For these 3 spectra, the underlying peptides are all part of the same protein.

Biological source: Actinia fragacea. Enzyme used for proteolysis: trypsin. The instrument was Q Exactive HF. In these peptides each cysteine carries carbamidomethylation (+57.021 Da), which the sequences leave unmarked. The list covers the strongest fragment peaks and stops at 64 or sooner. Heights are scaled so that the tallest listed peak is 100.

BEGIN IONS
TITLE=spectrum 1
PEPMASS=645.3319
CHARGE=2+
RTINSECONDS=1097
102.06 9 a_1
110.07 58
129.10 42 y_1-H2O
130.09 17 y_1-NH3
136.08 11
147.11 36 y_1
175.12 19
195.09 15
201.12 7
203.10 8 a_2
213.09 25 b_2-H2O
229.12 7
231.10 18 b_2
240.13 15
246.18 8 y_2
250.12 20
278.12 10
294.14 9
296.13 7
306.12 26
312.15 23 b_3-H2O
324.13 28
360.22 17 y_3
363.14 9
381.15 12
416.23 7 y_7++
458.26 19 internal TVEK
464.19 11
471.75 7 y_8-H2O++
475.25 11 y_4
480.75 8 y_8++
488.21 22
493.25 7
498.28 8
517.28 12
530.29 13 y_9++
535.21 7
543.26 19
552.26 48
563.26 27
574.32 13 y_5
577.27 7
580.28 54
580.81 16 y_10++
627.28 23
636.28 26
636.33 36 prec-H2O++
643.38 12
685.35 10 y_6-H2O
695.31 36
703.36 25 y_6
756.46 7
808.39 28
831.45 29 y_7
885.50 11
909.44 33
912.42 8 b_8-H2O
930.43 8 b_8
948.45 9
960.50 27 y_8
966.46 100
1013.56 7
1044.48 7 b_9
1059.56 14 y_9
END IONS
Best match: ETVEKEVDNVK
Probability correct: 99%
Not ruled out: nothing close
Looks chimeric with: EGHGTIDSGNFR/2 at m/z 645.30, with y_1 175.12, b_3 324.13, b_4 381.15, y_4 493.25, y_5 580.28, y_6 695.31, y_7 808.39, y_8 909.44, y_9 966.46

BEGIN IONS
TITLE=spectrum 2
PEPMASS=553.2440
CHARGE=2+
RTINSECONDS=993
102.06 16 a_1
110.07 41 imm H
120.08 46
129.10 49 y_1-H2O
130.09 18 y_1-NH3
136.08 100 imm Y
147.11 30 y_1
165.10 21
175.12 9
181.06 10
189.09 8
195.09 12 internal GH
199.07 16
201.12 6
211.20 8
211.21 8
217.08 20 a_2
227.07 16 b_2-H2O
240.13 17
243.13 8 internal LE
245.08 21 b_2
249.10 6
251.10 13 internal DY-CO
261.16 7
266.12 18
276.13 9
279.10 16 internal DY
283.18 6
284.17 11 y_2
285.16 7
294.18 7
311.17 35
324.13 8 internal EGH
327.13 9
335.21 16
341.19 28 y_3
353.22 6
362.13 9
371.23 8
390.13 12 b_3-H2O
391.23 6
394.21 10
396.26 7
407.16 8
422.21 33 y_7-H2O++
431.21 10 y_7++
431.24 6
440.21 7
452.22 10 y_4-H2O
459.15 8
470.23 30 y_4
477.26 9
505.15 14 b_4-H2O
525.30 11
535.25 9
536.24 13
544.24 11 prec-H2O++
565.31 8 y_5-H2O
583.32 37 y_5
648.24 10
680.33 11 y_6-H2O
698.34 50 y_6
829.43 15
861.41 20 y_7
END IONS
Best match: EDYDLEGHK
Probability correct: 99%
Not ruled out: nothing close

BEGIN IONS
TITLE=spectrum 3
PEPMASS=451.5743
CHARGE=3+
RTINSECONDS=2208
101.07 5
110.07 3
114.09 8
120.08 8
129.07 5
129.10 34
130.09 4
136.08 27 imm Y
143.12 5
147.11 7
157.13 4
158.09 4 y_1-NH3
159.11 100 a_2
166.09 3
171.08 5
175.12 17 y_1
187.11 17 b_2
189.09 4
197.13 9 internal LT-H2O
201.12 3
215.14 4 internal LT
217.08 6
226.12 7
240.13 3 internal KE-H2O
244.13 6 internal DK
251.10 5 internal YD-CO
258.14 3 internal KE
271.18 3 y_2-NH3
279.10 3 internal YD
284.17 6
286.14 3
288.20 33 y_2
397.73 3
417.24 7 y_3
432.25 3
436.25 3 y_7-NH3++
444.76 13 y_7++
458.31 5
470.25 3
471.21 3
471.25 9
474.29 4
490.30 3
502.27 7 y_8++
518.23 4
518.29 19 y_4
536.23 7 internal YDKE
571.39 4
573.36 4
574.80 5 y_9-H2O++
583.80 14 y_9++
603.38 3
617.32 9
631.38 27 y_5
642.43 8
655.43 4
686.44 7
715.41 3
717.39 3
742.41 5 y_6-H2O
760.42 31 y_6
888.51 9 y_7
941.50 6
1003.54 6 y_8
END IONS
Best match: SVYDKELTEIR
Probability correct: 99%
Not ruled out: nothing close

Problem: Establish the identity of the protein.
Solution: Lamin-A-like isoform X2 (LOC116306100, A0A6P8IXY5, Actinia tenebrosa).

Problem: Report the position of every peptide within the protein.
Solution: ETVEKEVDNVK (73-83), SVYDKELTEIR (214-224), EDYDLEGHK (258-266).

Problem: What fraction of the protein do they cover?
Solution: 5% coverage, from 31 of 573 residues.